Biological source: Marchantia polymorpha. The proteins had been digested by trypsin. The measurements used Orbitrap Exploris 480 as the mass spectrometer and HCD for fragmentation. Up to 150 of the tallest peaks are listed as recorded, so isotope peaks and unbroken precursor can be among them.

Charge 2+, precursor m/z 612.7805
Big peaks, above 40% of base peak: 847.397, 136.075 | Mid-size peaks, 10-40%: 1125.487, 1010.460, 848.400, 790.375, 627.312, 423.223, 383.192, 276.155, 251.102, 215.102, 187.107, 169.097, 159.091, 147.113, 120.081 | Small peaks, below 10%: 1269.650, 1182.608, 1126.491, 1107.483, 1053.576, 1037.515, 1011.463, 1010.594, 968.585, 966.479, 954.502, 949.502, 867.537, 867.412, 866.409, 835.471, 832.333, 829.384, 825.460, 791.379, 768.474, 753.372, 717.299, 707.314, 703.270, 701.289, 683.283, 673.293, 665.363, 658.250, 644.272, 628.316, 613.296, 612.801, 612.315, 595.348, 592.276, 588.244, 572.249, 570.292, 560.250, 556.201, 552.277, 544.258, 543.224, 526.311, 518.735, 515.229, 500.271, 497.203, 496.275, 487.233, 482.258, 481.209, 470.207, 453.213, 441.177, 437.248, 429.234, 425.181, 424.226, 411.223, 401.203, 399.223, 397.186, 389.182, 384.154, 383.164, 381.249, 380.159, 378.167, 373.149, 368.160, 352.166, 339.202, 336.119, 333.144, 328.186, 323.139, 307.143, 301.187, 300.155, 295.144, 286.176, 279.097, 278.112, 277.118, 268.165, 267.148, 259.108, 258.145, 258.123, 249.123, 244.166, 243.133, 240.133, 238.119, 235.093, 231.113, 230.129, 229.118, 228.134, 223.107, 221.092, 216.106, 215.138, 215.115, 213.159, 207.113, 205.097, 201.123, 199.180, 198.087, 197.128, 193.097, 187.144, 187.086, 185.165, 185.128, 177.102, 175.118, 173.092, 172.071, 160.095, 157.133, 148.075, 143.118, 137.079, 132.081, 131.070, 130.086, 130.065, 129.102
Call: VDYGYGFFEK - 99%
Modifications: none
Matched intensity: 62%
Backbone bonds with an ion: 9 of 9
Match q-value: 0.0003
Observed mass: 1223.546 Da
Order not fixed by the main ion series: none
Identified fragments: 147.113 y1 | 276.155 y2 | 423.223 y3 | 570.292 y4 | 627.312 y5 | 790.375 y6 | 847.397 y7 | 1010.460 y8 | 1125.487 y9 | 215.102 b2 | 378.167 b3 | 129.102 y1-H2O | 130.086 y1-NH3 | 258.145 y2-H2O | 552.277 y4-H2O | 829.384 y7-H2O | 1107.483 y9-H2O | 187.107 a2 | 177.102 GF-CO internal | 193.097 YG-CO internal | 205.097 GF internal | 221.092 YG internal | 249.123 FE-CO internal | 251.102 DY-CO internal | 259.108 FE-H2O internal | 267.148 FF-CO internal | 277.118 FE internal | 278.112 GYG internal | 279.097 DY internal | 295.144 FF internal | 336.119 DYG internal | 352.166 GFF internal | 368.160 YGF internal | 384.154 YGY internal | 425.181 GYGF internal | 441.177 YGYG internal | 481.209 GFFE internal | 515.229 YGFF internal | 120.081 immonium F | 136.075 immonium Y | 137.079 immonium Y isotope | 216.106 b2 isotope | 424.226 y3 isotope | 628.316 y5 isotope | 791.379 y6 isotope | 848.400 y7 isotope | 1011.463 y8 isotope | 1126.491 y9 isotope